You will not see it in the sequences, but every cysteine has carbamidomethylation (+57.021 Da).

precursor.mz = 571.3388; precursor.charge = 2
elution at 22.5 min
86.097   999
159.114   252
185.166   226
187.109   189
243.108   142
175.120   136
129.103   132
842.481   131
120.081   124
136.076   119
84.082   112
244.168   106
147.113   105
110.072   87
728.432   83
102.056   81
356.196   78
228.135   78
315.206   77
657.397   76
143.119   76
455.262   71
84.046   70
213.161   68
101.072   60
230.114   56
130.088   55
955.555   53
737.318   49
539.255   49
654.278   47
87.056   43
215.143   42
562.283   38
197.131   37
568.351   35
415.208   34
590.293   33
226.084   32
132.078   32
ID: SVINASAAIAPK
Confidence: high
Could also be: -
PTMs: none; Calculated monoisotopic mass: 1140.6503 Da; Share of listed intensity explained: 66%; Backbone bonds with an ion: 7 of 11; From protein: Cytochrome P450 4F2 (CYP4F2, P78329); Protein positions: 109-120; Species: Homo sapiens
Matched peaks:
147.113	y1 +K
244.168	y2 +P
315.206	y3 +A
657.397	y7
728.432	y8 +A
842.481	y9 +N
955.555	y10 +I
187.109	b2 +SV
129.103	y1-H2O
130.088	y1-NH3
159.114	a2
185.166	internal VI-CO
213.161	internal VI
228.135	internal IN
230.114	internal ASA
84.082	immonium K-NH3
86.097	immonium L/I
87.056	immonium N

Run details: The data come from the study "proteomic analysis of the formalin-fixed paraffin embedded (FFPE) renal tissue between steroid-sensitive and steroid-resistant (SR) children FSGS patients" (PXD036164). The biological material was derived from Homo sapiens. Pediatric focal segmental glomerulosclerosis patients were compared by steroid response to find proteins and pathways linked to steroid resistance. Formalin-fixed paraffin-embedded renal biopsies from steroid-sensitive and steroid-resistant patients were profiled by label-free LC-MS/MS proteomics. Sample conditions: material: kidney biopsy, formalin-fixed paraffin-embedded; clinical group: focal segmental glomerulosclerosis (children). Digested with trypsin. Acquisition details: instrument Q Exactive HF, fragmentation HCD.